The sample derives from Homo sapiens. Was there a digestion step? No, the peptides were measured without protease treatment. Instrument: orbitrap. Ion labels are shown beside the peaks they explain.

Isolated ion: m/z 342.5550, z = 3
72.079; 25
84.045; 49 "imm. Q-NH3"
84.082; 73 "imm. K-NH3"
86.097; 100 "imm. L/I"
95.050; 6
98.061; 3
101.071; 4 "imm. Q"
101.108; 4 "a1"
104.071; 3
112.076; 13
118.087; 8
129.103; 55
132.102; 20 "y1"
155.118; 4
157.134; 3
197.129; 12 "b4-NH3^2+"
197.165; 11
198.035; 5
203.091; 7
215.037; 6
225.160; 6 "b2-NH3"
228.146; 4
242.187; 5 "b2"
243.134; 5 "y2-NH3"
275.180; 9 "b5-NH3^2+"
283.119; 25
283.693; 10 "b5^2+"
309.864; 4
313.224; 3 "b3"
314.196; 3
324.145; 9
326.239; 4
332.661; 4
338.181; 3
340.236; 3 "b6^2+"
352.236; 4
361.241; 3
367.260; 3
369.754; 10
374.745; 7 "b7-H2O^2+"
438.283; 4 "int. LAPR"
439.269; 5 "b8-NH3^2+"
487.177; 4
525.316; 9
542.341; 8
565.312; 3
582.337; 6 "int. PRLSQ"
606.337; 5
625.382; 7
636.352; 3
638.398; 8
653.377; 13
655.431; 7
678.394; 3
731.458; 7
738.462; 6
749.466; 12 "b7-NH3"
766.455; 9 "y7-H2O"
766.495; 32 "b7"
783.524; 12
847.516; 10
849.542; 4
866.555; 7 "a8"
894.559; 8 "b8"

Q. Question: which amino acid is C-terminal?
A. Leucine or isoleucine (L/I)

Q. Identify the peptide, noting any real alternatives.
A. KLAPRLSQL (confident, 98%)

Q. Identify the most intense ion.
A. The signal at m/z 86.097 is annotated imm. L/I: the immonium ion of leucine or isoleucine.

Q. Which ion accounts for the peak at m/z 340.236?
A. mz=340.236; ion=b6^2+; description=the first 6 residues (KLAPRL), charge 2+